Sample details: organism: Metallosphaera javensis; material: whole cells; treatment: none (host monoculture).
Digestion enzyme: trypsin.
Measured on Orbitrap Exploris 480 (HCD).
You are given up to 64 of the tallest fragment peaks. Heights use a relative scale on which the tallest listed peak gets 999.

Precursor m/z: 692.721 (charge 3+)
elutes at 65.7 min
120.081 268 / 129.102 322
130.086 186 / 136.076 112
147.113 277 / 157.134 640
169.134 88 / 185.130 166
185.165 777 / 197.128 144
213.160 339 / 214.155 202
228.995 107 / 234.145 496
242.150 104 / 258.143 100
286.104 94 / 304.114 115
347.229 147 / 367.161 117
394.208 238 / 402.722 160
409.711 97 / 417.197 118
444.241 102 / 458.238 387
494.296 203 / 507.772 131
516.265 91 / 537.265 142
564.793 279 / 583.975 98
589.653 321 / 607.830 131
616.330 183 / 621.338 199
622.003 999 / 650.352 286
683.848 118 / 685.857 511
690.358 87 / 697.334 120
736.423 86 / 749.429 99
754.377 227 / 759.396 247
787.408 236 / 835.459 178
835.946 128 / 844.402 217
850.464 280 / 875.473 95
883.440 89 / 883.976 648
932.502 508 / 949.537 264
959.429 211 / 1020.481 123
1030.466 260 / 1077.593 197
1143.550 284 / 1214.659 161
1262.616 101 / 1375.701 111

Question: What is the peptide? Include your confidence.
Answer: IVPPGN(deam)GIIHQVNLEFLSK
Reliability: 95%

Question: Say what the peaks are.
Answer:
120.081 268 imm(F) / 129.102 322 y1-H2O
130.086 186 y1-NH3 / 136.076 112 unknown
147.113 277 y1 / 157.134 640 unknown
169.134 88 unknown / 185.130 166 unknown
185.165 777 a2 / 197.128 144 unknown
213.160 339 b2 / 214.155 202 unknown
228.995 107 unknown / 234.145 496 y2
242.150 104 unknown / 258.143 100 unknown
286.104 94 unknown / 304.114 115 unknown
347.229 147 y3 / 367.161 117 int(PPGN(deam))
394.208 238 unknown / 402.722 160 unknown
409.711 97 unknown / 417.197 118 unknown
444.241 102 unknown / 458.238 387 unknown
494.296 203 y4 / 507.772 131 unknown
516.265 91 unknown / 537.265 142 int(PPGN(deam)GI)
564.793 279 unknown / 583.975 98 unknown
589.653 321 y16(3+) / 607.830 131 y10(2+)
616.330 183 unknown / 621.338 199 unknown
622.003 999 y17(3+) / 650.352 286 unknown
683.848 118 unknown / 685.857 511 unknown
690.358 87 unknown / 697.334 120 unknown
736.423 86 y6 / 749.429 99 b8
754.377 227 unknown / 759.396 247 unknown
787.408 236 unknown / 835.459 178 y15(2+)
835.946 128 unknown / 844.402 217 unknown
850.464 280 y7 / 875.473 95 y16-NH3(2+)
883.440 89 unknown / 883.976 648 y16(2+)
932.502 508 y17(2+) / 949.537 264 y8
959.429 211 unknown / 1020.481 123 unknown
1030.466 260 unknown / 1077.593 197 y9
1143.550 284 unknown / 1214.659 161 y10
1262.616 101 unknown / 1375.701 111 unknown